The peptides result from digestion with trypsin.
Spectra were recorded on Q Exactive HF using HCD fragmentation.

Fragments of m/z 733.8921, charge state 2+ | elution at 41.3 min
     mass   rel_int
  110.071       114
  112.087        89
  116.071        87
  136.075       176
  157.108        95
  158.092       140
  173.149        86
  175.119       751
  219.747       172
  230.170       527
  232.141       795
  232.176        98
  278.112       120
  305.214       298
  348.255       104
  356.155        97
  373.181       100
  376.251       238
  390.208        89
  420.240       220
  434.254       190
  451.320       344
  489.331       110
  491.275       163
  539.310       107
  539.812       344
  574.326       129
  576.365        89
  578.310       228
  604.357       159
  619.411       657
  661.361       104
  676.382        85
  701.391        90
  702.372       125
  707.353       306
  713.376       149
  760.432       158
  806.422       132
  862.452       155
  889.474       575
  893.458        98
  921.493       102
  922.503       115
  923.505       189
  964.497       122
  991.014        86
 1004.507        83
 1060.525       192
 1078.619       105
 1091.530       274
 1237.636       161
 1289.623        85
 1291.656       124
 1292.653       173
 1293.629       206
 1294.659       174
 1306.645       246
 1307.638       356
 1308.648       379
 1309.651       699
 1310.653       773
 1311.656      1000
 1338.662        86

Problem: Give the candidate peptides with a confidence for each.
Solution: (tmtpro)-ASDEVSALSQR
Confidence: almost certain, 99%
Not ruled out: nothing close

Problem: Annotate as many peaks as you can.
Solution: imm. R-NH3 at 112.087 | y1-H2O at 157.108 | y1-NH3 at 158.092 | y1 at 175.119 | cleaved tag at 305.214 | a1 at 348.255 | y3-NH3 at 373.181 | b1 at 376.251 | y3 at 390.208 | y5 at 574.326 | b3 at 578.310 | y6 at 661.361 | b4 at 707.353 | y7 at 760.432 | b5 at 806.422 | y8 at 889.474 | b6 at 893.458 | b7 at 964.497 | y9 at 1004.507 | y10 at 1091.530 | b10 at 1292.653

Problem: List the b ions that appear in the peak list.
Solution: b1, b3, b4, b5, b6, b7 and b10.